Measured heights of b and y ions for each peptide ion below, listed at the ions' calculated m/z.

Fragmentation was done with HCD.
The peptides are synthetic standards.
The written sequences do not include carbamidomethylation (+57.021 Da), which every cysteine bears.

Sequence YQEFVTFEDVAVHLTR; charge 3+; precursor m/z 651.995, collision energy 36
175.119/33 "y1"
263.658/16 "y4^2"
276.167/19 "y2"
292.129/78 "b2"
348.711/5 "y6^2"
389.251/32 "y3"
421.172/30 "b3"
455.759/3 "y8^2"
520.280/5 "y9^2"
526.310/88 "y4"
593.814/15 "y10^2"
625.378/46 "y5"
644.338/14 "y11^2"
696.415/100 "y6"
795.484/59 "y7"
910.510/80 "y8"
1039.553/74 "y9"
1186.621/52 "y10"
1287.669/64 "y11"
1386.738/8 "y12"

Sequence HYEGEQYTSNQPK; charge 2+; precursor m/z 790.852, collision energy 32
147.113/9 "y1"
244.166/86 "y2"
301.130/100 "b2"
372.224/10 "y3"
430.172/12 "b3"
573.299/16 "y5"
616.236/16 "b5"
674.347/23 "y6"
744.295/23 "b6"
837.410/14 "y7"
907.358/19 "b7"
965.469/10 "y8"
1151.533/38 "y10"
1209.481/15 "b10"
1280.575/55 "y11"
1337.539/22 "b11"
1443.639/29 "y12"

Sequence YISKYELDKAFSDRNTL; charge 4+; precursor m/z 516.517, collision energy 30
132.102/26 "y1"
233.150/3 "y2"
277.155/15 "b2"
426.714/2 "y7^2"
492.282/4 "b4"
503.294/9 "y4"
526.280/10 "y9^2"
567.293/19 "y14^3"
583.794/12 "y10^2"
596.304/100 "y15^3"
610.972/5 "b15^3"
618.321/11 "y5"
633.999/49 "y16^3"
640.336/18 "y11^2"
704.857/24 "y12^2"
705.353/52 "y6"
784.388/3 "b6"
786.389/89 "y13^2"
850.436/11 "y14^2"
852.421/31 "y7"
893.952/11 "y15^2"
923.458/17 "y8"
1051.553/4 "y9"
1166.580/2 "y10"

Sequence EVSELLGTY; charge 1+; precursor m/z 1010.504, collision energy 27
182.081/5 "y1"
229.118/10 "b2"
283.129/10 "y2"
316.150/14 "b3"
340.150/7 "y3"
445.193/66 "b4"
453.234/14 "y4"
558.277/100 "b5"
566.318/15 "y5"
671.361/35 "b6"
695.361/2 "y6"
728.383/13 "b7"
782.393/2 "y7"
829.430/12 "b8"

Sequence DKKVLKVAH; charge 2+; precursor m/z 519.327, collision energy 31
156.077/83 "y1"
227.114/21 "y2"
244.129/27 "b2"
326.182/13 "y3"
372.224/13 "b3"
397.766/23 "y7^2"
454.277/18 "y4"
461.813/100 "y8^2"
471.293/19 "b4"
567.361/37 "y5"
584.377/9 "b5"
666.430/51 "y6"
712.472/5 "b6"
794.525/54 "y7"
811.540/9 "b7"
882.577/27 "b8"

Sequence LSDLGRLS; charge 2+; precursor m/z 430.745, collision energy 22
106.050/4 "y1"
201.123/42 "b2"
219.134/8 "y2"
316.150/22 "b3"
321.682/1 "b6^2"
330.687/2 "y6^2"
374.203/3 "y7^2"
375.235/2 "y3"
378.224/4 "b7^2"
429.234/6 "b4"
432.257/44 "y4"
545.341/33 "y5"
642.357/5 "b6"
660.367/100 "y6"
747.400/77 "y7"
755.441/2 "b7"